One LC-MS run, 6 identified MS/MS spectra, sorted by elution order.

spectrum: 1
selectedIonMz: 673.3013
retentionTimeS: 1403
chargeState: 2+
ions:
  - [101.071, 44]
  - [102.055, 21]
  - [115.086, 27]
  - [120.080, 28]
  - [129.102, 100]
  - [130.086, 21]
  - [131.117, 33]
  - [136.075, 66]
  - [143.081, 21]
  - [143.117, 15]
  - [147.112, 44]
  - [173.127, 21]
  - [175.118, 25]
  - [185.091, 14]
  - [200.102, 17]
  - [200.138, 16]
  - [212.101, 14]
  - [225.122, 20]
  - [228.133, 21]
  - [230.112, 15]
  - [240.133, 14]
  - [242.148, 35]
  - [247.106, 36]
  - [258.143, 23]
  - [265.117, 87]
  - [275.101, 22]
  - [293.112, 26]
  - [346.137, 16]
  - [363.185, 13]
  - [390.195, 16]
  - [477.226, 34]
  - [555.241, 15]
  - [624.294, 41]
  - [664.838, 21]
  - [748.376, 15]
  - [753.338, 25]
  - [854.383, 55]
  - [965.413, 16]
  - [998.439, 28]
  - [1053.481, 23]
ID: EYAQTEFSNEK
Estimated probability: 99%
Lower-ranked matches: none in contention
Intensity explained: 66% | Bond coverage: 7 of 10
Identified fragments:
  101.071 immonium Q
  102.055 a1
  120.080 immonium F
  129.102 y1-H2O
  130.086 y1-NH3
  136.075 immonium Y
  147.112 y1
  200.102 internal-AQ
  212.101 internal-QT-H2O
  230.112 internal-QT
  258.143 y2-H2O
  265.117 a2
  275.101 b2-H2O
  293.112 b2
  346.137 b3-H2O
  390.195 y3
  477.226 y4
  624.294 y5
  753.338 y6
  854.383 y7
  965.413 y8-NH3
  1053.481 y9

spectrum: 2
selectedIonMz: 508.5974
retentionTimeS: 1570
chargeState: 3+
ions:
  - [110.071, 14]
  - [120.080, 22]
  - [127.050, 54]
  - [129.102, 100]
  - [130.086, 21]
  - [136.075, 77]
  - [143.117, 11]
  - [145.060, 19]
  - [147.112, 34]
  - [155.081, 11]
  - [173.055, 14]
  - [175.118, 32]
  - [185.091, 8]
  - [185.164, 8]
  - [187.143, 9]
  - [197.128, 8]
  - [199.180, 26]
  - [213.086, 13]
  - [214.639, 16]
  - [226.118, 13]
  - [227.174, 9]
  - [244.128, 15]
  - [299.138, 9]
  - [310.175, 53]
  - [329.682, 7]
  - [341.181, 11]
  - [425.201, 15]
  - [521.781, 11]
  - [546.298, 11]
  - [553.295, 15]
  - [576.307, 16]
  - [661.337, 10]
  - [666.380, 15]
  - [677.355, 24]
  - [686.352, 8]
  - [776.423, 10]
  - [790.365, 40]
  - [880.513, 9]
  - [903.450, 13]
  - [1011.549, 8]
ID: GDPDKMTIIKDYK
Estimated probability: 99%
Lower-ranked matches: none in contention
Intensity explained: 49% | Bond coverage: 8 of 12
Identified fragments:
  129.102 y1-H2O
  130.086 y1-NH3
  136.075 immonium Y
  145.060 a2
  147.112 y1
  173.055 b2
  310.175 y2
  341.181 internal-PDK
  425.201 y3
  553.295 y4
  666.380 y5
  686.352 internal-PDKMTI
  880.513 y7
  1011.549 y8

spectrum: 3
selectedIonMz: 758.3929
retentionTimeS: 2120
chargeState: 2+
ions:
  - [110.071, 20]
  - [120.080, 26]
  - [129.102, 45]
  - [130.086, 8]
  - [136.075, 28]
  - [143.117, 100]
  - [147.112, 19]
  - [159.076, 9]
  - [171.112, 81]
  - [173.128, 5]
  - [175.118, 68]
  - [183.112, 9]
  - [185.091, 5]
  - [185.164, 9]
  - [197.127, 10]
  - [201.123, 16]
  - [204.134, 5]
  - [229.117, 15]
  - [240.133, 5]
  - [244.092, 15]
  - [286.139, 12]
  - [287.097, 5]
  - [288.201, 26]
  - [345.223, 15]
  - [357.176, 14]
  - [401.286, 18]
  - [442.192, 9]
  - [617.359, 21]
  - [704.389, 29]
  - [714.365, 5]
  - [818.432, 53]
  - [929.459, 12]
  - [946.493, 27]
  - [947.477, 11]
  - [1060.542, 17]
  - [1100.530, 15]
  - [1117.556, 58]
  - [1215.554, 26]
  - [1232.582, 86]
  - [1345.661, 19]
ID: AVIDGNQNSSEILR
Estimated probability: 99%
Lower-ranked matches: none in contention
Intensity explained: 73% | Bond coverage: 11 of 13
Identified fragments:
  143.117 a2
  171.112 b2
  175.118 y1
  201.123 internal-ID-CO
  229.117 internal-ID
  286.139 internal-IDG
  287.097 internal-DGN
  288.201 y2
  401.286 y3
  617.359 y5
  704.389 y6
  714.365 y13-NH3 2+
  818.432 y7
  929.459 y8-NH3
  946.493 y8
  1060.542 y9
  1100.530 y10-NH3
  1117.556 y10
  1215.554 y11-NH3
  1232.582 y11
  1345.661 y12

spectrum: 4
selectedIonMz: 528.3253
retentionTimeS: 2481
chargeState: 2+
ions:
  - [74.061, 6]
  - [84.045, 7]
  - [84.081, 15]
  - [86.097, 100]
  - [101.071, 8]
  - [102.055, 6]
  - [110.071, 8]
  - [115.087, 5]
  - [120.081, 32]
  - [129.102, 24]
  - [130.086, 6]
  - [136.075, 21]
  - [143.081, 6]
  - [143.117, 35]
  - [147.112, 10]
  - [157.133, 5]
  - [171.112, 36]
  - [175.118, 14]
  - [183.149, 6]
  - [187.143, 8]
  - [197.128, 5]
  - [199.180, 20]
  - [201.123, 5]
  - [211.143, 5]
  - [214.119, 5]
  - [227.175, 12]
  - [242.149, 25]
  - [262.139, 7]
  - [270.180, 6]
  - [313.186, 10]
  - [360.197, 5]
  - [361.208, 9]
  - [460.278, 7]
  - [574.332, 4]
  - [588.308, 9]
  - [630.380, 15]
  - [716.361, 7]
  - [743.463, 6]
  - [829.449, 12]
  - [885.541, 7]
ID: VAAAIGIVVDK
Estimated probability: 99%
Lower-ranked matches: none in contention
Intensity explained: 62% | Bond coverage: 8 of 10
Identified fragments:
  84.081 immonium K-NH3
  86.097 immonium L/I
  115.087 internal-AA-CO
  129.102 y1-H2O
  130.086 y1-NH3
  143.081 internal-AA
  143.117 a2
  147.112 y1
  171.112 b2
  214.119 internal-AAA
  242.149 b3
  262.139 y2
  270.180 internal-GIV
  313.186 b4
  361.208 y3
  460.278 y4
  630.380 y6
  743.463 y7
  885.541 y9

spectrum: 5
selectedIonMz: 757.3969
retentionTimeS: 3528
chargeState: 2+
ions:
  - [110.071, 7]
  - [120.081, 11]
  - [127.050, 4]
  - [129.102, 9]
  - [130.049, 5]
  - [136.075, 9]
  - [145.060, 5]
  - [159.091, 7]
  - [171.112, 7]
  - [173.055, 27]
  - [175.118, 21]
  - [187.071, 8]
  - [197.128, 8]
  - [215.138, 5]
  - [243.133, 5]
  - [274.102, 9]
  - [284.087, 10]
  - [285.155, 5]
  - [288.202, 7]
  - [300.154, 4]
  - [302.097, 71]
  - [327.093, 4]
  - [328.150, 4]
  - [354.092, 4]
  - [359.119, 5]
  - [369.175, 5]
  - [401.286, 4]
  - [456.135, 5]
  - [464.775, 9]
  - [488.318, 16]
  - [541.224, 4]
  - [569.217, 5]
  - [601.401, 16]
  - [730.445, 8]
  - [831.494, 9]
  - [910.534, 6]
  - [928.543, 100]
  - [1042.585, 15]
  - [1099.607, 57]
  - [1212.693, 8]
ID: DGEIGNPTEISILR
Estimated probability: 99%
Lower-ranked matches: none in contention
Intensity explained: 83% | Bond coverage: 12 of 13
Identified fragments:
  145.060 a2
  171.112 internal-IG
  173.055 b2
  175.118 y1
  187.071 internal-GE
  215.138 internal-EI-CO
  243.133 internal-EI
  274.102 a3
  284.087 b3-H2O
  285.155 internal-IGN
  288.202 y2
  300.154 internal-GEI
  302.097 b3
  328.150 internal-PTE
  401.286 y3
  464.775 y8 2+
  488.318 y4
  569.217 b6-NH3
  601.401 y5
  730.445 y6
  831.494 y7
  910.534 y8-H2O
  928.543 y8
  1042.585 y9
  1099.607 y10
  1212.693 y11

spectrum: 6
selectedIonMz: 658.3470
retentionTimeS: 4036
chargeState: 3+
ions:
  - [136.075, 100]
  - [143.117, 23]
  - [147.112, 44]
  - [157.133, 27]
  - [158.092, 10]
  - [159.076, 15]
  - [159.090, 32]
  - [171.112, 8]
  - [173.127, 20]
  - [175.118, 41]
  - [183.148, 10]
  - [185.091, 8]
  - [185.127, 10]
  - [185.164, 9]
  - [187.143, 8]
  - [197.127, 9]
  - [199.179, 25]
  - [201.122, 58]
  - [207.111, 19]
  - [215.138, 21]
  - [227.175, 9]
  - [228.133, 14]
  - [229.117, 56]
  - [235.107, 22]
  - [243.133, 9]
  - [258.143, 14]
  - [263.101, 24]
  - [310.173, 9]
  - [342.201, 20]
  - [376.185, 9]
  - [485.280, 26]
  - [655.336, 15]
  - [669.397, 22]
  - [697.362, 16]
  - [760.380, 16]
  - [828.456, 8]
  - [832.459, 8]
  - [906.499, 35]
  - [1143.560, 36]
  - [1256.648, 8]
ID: IDLLDFISSDAKHELEK
Estimated probability: 90%
Lower-ranked matches: none in contention
Intensity explained: 30% | Bond coverage: 6 of 16
Identified fragments:
  147.112 y1
  201.122 a2
  229.117 b2
  258.143 y2-H2O
  342.201 b3
  376.185 internal-LDF
  655.336 y5
  1143.560 y10
  1256.648 y11

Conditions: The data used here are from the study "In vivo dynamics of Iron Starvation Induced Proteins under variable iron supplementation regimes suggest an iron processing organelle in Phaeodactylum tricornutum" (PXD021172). Source species: Phaeodactylum tricornutum. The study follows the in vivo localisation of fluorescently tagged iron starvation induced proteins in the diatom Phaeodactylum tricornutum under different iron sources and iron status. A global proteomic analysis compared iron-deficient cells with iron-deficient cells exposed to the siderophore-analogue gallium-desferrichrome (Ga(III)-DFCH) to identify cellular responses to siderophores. Experimental condition: material: cells. Proteins were digested with trypsin. Acquisition instrument: Q Exactive Plus.